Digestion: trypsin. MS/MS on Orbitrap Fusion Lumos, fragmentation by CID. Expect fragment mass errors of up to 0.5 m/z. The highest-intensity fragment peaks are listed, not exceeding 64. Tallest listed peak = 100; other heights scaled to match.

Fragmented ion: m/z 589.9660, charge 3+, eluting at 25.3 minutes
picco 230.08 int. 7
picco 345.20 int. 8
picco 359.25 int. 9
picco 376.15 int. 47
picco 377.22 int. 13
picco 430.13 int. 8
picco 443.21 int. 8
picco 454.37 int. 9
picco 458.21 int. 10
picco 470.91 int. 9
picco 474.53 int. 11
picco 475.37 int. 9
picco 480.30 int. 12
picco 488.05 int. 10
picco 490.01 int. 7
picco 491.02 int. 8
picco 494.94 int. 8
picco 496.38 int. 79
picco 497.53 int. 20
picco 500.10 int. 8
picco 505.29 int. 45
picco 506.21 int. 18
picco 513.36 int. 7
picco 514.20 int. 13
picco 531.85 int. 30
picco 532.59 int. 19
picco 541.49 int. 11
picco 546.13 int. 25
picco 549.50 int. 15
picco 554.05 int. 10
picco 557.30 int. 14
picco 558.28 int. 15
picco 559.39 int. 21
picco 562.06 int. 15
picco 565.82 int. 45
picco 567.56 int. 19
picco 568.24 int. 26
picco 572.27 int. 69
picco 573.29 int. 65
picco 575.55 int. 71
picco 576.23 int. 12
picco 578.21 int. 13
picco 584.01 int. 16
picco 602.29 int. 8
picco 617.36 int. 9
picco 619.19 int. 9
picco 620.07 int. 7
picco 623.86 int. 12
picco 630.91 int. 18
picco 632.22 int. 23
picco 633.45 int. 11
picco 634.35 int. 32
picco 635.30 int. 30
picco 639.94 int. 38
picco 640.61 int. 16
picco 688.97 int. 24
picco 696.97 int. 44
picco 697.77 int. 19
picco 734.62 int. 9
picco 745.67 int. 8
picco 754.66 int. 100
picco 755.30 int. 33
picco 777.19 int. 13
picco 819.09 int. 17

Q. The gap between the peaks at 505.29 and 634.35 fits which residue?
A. Taking the difference yields 129.06, in agreement with glutamate (E), residue mass 129.04.

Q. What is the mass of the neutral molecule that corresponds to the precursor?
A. (m/z − 1.00728) × 3 = 1766.876 Da.

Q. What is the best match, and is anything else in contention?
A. MENDESAK[TMT6plex]EEK[TMT6plex]
Certainty: 0.99
Not ruled out: none

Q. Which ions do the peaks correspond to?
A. 754.66 is y9(2+), 496.38 is y4(2+), 575.55 is y6(2+), 376.15 is y1, 505.29 is y2, 696.97 is b10(2+), 639.94 is y7(2+), 634.35 is y3, 531.85 is y5(2+), 632.22 is b9(2+), 506.21 is y2 isotope, 819.09 is y10(2+), 777.19 is b7, 377.22 is y1 isotope, 619.19 is b5, 359.25 is y1-NH3, 617.36 is y3-NH3, 602.29 is b5-NH3, 490.01 is b4

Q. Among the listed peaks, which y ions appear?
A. y1, y2, y3, y4, y5, y6, y7, y9 and y10.

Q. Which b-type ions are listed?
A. b4, b5, b7, b9 and b10.

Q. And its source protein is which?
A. Myelin expression factor 2 (MYEF2, Q9P2K5), residues 54 to 64.